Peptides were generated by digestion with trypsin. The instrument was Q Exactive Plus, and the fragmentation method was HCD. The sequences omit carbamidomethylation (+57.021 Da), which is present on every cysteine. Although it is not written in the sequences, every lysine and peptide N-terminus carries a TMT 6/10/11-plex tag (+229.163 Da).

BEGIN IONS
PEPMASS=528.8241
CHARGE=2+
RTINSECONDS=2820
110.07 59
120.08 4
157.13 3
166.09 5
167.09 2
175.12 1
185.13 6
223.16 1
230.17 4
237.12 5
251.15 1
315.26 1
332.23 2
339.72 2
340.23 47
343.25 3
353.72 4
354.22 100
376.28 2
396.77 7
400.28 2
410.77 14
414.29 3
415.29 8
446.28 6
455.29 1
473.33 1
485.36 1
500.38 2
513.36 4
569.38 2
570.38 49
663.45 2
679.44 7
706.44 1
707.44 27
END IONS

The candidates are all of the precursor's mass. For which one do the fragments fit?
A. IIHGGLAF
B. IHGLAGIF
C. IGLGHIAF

Answer: C

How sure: very high
Annotated peaks: 166.09 y1, 237.12 y2, 343.25 b1, 400.28 b2, 513.36 b3, 570.38 b4, 707.44 b5, 354.22 b5²⁺, 410.77 b6²⁺, 446.28 b7²⁺, 315.26 a1, 485.36 a3, 679.44 a5, 157.13 IA-CO internal, 185.13 IA internal, 223.16 HI-CO internal, 251.15 HI internal, 110.07 imm(H), 120.08 imm(F), 230.17 cleaved tag